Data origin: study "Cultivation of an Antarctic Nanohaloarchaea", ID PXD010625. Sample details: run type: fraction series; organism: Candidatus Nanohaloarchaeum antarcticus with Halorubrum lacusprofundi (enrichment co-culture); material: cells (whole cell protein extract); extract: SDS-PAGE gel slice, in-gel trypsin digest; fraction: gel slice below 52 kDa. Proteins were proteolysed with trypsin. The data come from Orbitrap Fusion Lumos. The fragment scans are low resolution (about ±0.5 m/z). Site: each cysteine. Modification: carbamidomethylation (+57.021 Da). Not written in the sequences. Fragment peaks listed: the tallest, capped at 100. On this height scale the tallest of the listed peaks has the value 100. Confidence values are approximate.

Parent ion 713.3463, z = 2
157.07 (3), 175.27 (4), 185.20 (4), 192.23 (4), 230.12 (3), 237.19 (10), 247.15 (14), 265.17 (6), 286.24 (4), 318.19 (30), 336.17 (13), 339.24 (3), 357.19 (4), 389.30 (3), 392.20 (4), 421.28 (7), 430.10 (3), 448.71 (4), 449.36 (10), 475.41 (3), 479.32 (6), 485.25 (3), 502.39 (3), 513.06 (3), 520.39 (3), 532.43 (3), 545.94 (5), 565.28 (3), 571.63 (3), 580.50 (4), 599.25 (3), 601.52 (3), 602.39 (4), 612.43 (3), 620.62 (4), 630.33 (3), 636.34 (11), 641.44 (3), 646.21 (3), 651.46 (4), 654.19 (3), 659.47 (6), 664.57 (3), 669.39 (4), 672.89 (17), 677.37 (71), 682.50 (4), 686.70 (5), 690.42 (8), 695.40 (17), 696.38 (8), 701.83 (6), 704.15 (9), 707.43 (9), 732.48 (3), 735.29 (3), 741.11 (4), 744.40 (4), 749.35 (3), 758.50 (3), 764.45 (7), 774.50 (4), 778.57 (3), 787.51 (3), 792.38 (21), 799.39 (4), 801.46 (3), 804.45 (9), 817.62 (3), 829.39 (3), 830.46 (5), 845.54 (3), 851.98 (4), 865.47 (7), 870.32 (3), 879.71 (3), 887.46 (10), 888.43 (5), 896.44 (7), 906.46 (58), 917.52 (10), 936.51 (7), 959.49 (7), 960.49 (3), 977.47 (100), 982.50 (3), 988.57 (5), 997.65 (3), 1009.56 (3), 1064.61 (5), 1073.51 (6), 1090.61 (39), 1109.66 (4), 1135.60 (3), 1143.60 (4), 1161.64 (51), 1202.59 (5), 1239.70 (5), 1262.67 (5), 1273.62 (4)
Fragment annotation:
y_4: 392.20
y_5: 479.32
y_7: 677.37
y_8: 792.38
y_9: 906.46
y_10: 977.47
y_11: 1090.61
y_12: 1161.64
b_2: 265.17
b_3: 336.17
b_4: 449.36
b_5: 520.39
b_7: 749.35
y_10-18: 959.49
y_11-17: 1073.51
y_12-18: 1143.60
b_2-18: 247.15
b_3-18: 318.19
b_5-18: 502.39
b_8-17: 829.39
a_2: 237.19
a_4: 421.28
p-18(2+): 704.15
Leading candidate: YTALANDPTSSSAK (99%)
Mass error: -0.2 ppm | Matched intensity: 57% | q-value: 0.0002 | Order not fixed by the main ion series: Y1-T2, P8-T9, S11-K14